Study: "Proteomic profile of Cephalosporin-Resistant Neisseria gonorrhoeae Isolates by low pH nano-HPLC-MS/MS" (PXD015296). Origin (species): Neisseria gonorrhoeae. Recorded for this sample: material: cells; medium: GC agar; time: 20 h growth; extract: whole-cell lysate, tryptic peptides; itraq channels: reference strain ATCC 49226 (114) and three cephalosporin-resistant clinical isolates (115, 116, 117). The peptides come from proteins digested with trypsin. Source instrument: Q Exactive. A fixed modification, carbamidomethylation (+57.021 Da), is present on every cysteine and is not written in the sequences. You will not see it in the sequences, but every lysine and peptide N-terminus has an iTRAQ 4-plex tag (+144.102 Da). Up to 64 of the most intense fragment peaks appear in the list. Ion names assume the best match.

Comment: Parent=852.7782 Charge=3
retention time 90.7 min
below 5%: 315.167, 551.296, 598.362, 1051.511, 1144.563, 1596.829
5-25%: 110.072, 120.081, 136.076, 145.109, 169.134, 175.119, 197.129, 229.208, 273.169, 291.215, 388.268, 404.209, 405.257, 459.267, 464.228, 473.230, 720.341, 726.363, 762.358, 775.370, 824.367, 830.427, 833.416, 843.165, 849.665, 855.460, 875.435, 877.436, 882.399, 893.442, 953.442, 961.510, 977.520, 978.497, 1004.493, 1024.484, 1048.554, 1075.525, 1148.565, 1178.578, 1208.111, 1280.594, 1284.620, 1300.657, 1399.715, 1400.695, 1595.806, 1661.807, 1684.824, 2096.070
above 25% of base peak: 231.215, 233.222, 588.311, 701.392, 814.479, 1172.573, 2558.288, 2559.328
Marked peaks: 175.119: y1 +R | 762.358: y6 | 875.435: y7 +L | 1004.493: y8 +E | 1075.525: y9 +A | 1172.573: y10 +P | 1399.715: y12 +VQ | 1595.806: y14 +PV | 273.169: b2 +AG | 459.267: b4 +SV | 588.311: b5 +E | 701.392: b6 +L | 814.479: b7 +L | 961.510: b8 +M(+15.99) | 145.109: tag ion
Candidates, best first:
1) AGSVELLM(+15.99)PVVQPAELWQESGR | 99%
Theoretical neutral mass: 2555.3176 Da
Backbone bonds with an ion: 13 of 21
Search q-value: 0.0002
Protein match: Proline--tRNA ligase (proS, Q5F938)
Species: Neisseria gonorrhoeae
Neutral mass: 2555.313 Da